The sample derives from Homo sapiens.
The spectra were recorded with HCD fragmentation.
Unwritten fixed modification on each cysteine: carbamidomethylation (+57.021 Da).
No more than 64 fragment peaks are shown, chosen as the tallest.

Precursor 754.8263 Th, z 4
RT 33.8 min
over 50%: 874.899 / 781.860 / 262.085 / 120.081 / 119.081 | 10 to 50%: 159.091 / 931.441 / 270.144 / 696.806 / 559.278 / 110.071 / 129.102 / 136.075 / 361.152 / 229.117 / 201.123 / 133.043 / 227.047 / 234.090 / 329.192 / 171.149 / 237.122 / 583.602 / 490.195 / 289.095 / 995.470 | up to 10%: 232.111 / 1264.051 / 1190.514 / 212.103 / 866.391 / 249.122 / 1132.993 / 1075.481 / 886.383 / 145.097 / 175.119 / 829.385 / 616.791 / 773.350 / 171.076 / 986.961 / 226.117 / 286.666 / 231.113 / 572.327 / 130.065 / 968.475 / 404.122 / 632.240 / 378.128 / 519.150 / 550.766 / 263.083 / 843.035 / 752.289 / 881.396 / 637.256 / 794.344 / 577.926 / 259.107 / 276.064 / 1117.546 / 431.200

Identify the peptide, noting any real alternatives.
1) TCVEFDDCQIWGICDQKCESRPGR, probability 99%

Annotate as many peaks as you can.
175.119 is y1, 329.192 is y3, 572.327 is y5, 286.666 is y5++, 431.200 is y7++, 1117.546 is y9, 559.278 is y9++, 616.791 is y10++, 696.806 is y11++, 781.860 is y13++, 874.899 is y14++, 583.602 is y14+++, 931.441 is y15++, 995.470 is y16++, 1075.481 is y17++, 1132.993 is y18++, 1190.514 is y19++, 1264.051 is y20++, 843.035 is y20+++, 262.085 is b2, 361.152 is b3, 490.195 is b4, 752.289 is b6, 550.766 is y9-NH3++, 773.350 is y13-NH3++, 866.391 is y14-NH3++, 986.961 is y16-NH3++, 234.090 is a2, 201.123 is int(VE-CO), 229.117 is int(VE), 276.064 is int(DC), 289.095 is int(CQ), 378.128 is int(FDD), 404.122 is int(DCQ), 519.150 is int(DDCQ), 120.081 is immonium F, 133.043 is immonium C(cam), 159.091 is immonium W